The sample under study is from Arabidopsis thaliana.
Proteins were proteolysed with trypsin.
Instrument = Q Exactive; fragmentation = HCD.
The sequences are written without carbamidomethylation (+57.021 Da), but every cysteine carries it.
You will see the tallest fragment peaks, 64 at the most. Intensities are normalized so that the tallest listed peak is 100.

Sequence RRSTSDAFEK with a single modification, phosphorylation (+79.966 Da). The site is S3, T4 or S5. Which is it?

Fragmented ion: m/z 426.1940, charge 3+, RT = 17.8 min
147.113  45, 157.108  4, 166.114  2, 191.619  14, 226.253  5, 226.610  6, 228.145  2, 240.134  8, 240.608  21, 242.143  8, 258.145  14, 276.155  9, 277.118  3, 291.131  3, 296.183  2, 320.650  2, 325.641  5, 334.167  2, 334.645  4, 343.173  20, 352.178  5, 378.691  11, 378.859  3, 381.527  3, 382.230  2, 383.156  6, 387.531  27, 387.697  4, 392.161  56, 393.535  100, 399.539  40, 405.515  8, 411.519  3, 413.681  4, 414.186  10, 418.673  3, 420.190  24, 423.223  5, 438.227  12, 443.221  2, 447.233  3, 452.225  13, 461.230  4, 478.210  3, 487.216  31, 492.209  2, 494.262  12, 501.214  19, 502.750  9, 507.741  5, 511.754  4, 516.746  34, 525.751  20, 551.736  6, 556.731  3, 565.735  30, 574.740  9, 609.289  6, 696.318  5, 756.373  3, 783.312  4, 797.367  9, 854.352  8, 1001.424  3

The modification sits at S3, so the peptide is RRS[+79.9663]TSDAFEK. Ion evidence (b3++ at 240.608 and y7 at 797.367) fits S3, not T4. b3++ at 240.608, y6 at 696.318 and y7 at 797.367: consistent with S3, not with S5.

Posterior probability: 99%
Fragment ions:
147.113,y1
276.155,y2
423.223,y3
494.262,y4
609.289,y5
696.318,y6
797.367,y7
157.108,b2++
240.608,b3++
291.131,b4++
334.645,b5++
783.312,b6
392.161,b6++
854.352,b7
1001.424,b8
501.214,b8++
565.735,b9++
258.145,y2-H2O
551.736,y9-H2O++
296.183,b2-NH3
382.230,b3-H3PO4
191.619,b3-H3PO4++
242.143,b4-H3PO4++
325.641,b5-H2O++
343.173,b6-H3PO4++
383.156,b6-H2O++
756.373,b7-H3PO4
378.691,b7-H3PO4++
418.673,b7-H2O++
452.225,b8-H3PO4++
492.209,b8-H2O++
516.746,b9-H3PO4++
556.731,b9-H2O++
393.535,precursor-H3PO4+++
420.190,precursor-H2O+++
277.118,internal FE